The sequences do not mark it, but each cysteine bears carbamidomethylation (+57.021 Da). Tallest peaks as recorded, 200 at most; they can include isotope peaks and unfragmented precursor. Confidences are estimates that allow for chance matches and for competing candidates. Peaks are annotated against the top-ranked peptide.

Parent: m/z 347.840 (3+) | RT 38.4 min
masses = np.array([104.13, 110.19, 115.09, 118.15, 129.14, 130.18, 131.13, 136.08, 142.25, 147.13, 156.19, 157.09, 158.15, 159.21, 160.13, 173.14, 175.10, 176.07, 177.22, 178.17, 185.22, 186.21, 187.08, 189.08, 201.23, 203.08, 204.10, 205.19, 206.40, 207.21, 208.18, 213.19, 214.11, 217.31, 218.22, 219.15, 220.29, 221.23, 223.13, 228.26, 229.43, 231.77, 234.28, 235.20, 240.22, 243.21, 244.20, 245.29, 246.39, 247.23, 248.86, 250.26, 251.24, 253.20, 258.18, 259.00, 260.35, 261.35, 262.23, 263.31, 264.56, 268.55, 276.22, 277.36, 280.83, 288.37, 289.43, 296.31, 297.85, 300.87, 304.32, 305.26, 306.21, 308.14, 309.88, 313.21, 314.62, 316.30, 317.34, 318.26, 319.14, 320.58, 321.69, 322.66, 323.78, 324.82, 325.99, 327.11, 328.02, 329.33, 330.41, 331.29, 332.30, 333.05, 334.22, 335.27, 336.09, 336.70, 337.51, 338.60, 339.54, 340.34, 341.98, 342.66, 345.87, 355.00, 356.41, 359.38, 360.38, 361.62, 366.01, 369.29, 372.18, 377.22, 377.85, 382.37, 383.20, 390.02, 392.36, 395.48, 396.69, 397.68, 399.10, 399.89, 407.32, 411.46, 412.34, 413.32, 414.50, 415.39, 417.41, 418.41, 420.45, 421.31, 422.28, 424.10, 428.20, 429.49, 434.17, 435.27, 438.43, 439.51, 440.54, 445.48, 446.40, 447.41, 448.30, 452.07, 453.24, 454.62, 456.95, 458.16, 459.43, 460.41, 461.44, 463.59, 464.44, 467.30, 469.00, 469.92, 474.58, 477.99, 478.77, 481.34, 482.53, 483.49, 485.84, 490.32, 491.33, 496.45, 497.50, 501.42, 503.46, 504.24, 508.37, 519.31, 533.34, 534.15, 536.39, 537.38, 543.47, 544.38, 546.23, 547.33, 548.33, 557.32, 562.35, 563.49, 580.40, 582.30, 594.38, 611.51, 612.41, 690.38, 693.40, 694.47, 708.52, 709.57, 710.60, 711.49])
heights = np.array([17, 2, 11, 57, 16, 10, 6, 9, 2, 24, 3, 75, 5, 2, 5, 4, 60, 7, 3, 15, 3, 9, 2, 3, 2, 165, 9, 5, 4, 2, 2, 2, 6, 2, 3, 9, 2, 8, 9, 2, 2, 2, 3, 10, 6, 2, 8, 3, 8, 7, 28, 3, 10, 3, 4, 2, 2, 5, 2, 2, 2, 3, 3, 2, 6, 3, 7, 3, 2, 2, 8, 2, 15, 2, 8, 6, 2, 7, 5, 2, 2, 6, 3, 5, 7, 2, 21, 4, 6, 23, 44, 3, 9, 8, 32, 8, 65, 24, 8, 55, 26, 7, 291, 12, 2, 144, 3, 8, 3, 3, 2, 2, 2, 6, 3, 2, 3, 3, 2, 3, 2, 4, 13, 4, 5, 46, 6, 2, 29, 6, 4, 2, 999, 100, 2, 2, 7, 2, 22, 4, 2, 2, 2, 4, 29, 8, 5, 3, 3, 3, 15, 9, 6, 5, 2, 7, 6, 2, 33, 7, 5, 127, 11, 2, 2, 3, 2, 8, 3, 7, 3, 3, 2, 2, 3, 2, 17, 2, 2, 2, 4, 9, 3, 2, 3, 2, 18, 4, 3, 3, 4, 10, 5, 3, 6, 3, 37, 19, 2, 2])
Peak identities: 147.13 [y1 +K], 248.86 [y4 2+ +HLV], 708.52 [y6 +PD], 355.00 [y6 2+], 420.45 [y7 2+ +M], 477.99 [y8 2+ +D], 203.08 [b2 +SD], 334.22 [b3 +M], 175.10 [a2], 709.57 [y6 iso1]
Proposed peptide: SDMPDHLVK [almost certain, 99%]
Modifications: none | Cleavages seen: 5 of 8 | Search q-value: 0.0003

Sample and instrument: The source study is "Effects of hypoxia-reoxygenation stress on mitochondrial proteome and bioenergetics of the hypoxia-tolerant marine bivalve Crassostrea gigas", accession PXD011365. Organism: Magallana gigas. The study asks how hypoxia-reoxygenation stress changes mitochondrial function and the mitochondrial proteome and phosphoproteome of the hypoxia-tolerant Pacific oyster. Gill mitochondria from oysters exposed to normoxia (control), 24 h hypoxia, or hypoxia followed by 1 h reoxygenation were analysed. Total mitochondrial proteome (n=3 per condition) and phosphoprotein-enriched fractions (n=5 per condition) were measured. Experimental condition: material: gill mitochondria; extract: phosphoprotein-enriched mitochondrial proteins. Peptides were produced with trypsin as the protease. The method of fragmentation was CID. Fragment tolerance: 0.5 m/z.